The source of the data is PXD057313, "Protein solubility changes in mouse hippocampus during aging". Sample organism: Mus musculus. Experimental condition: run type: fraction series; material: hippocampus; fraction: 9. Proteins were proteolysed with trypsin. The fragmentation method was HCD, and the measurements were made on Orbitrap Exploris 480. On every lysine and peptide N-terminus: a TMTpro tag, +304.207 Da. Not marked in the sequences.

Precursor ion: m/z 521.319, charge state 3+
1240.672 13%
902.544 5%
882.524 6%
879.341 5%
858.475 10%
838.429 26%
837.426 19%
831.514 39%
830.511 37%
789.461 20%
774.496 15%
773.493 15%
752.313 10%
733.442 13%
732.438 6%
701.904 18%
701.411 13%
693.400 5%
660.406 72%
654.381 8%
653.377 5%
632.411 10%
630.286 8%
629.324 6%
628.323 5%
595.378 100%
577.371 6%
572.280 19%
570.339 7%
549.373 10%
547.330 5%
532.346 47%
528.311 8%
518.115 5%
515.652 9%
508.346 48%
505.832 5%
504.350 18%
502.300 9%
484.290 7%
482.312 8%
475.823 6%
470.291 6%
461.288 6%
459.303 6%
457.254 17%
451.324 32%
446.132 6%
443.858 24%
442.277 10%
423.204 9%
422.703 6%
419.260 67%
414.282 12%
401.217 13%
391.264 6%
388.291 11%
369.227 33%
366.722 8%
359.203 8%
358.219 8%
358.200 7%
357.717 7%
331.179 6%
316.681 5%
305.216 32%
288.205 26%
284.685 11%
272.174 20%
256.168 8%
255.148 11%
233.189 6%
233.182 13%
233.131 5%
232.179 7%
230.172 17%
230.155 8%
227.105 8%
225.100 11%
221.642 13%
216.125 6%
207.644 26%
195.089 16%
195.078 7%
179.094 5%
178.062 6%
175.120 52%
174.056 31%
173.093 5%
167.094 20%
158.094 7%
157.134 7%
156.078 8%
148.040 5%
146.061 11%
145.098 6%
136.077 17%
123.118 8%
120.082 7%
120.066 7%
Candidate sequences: {"NIQLGHSGK": "firm, 99%"}
PTMs: only the fixed ones; Elemental formula: C56[13C]14H118N16[15N]4O19; Monoisotopic mass: 1560.9233 Da; Share of listed intensity explained: 41%; Bond coverage: 8 of 8; Organism: Mus musculus; Order not shown by the fragments: none
Fragment annotation:
305.216  whole tag
357.717  y4-H2O(2+)
366.722  y4(2+)
391.264  a1
419.260  b1
451.324  y1
484.290  b6(2+)
504.350  a2
508.346  y2
532.346  b2
577.371  y3-H2O
595.378  y3
632.411  a3
660.406  b3
732.438  y4
773.493  b4
774.496  b4 isotope
789.461  y5
830.511  b5
831.514  b5 isotope
902.544  y6